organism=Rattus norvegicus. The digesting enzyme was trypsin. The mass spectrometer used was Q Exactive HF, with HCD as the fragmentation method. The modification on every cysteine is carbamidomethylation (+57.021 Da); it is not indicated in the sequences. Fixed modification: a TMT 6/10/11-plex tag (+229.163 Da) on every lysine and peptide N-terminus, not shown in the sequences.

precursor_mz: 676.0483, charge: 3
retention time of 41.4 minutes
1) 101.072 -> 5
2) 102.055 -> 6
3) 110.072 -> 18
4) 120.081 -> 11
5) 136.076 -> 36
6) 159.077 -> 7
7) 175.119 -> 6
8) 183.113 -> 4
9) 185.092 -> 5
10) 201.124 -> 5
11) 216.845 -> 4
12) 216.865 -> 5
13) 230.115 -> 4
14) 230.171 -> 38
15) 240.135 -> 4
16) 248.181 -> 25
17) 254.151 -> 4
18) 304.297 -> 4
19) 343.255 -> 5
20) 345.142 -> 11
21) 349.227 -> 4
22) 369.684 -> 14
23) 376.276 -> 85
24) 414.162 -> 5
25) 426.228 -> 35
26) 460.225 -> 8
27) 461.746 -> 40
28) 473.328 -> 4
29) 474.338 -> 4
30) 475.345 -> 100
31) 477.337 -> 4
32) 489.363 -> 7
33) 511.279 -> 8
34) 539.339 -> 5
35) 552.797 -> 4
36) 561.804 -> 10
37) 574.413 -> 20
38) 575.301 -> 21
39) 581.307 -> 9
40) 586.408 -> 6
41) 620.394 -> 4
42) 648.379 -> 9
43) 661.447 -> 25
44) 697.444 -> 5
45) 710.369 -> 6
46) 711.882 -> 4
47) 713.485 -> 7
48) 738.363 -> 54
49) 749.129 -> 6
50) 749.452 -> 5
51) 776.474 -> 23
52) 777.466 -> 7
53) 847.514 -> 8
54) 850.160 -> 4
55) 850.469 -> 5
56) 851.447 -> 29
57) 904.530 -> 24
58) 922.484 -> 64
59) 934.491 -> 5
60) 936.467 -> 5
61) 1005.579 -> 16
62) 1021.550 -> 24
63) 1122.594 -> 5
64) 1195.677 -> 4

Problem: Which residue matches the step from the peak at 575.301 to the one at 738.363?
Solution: Observed 163.062, residue mass 163.063, matched to tyrosine (Y).

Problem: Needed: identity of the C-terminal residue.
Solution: Lysine, i.e. K.

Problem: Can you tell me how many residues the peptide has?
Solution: Peptide length = 16 residues.

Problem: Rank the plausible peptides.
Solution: {"SSGNYLAVTGADSVVK": "almost certain, 99%"}

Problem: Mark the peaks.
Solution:
ion	m/z
y2	475.345
y1	376.276
b7	922.484
b5	738.363
tag ion	230.171
immonium Y	136.076
b6	851.447
y4	661.447
b8	1021.550
y7	904.530
y5	776.474
b4	575.301
y3	574.413
y8	1005.579
internal TGAD	345.142
y6	847.514
internal TG	159.077
a5	710.369
internal VT	201.124
b9	1122.594
internal VT-H2O	183.113
internal TGA	230.115

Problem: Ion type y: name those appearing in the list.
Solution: y1, y2, y3, y4, y5, y6, y7 and y8.

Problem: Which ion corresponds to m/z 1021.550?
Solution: The signal at m/z 1021.550 corresponds to b8, namely the first 8 residues (SSGNYLAV), charge 1+.